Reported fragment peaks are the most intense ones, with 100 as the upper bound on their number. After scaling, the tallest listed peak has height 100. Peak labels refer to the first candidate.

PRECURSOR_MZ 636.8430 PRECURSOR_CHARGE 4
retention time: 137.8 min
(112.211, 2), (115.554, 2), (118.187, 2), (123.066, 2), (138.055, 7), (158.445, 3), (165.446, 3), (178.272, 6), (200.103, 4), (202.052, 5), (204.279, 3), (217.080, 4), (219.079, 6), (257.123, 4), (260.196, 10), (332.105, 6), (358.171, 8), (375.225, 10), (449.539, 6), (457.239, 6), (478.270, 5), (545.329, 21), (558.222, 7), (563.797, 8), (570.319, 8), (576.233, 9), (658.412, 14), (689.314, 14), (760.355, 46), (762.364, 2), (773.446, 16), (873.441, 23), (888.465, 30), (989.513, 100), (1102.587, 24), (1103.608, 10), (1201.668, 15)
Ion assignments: 260.196 y2, 375.225 y3, 545.329 y5, 658.412 y6, 773.446 y7, 888.465 y8, 989.513 y9, 1201.668 y11, 219.079 b2, 576.233 b5, 689.314 b6, 760.355 b7, 873.441 b8, 558.222 b5-H2O, 200.103 internal AQ, 217.080 internal TD, 257.123 internal GAQ, 358.171 internal TGAQ
ID: AM(+15.99)LEDLAILTGAQVITDDLGLDLK
Estimated confidence: 99%
PTMs: oxidation on M2; Theoretical neutral mass: 2543.3404 Da; Precursor error: +1.0 ppm; Intensity explained: 75%; Cleavages seen: 13 of 23; Precursor neutral mass: 2543.343 Da; Order taken from the database: A1-M2, L3-D5, L9-Q13, V14-I15, G20-L21, L23-K24

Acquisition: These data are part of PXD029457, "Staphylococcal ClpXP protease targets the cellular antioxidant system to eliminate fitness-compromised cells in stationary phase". Sample species: Staphylococcus aureus. Proteolysis: trypsin. MS/MS acquired on Orbitrap Fusion Lumos.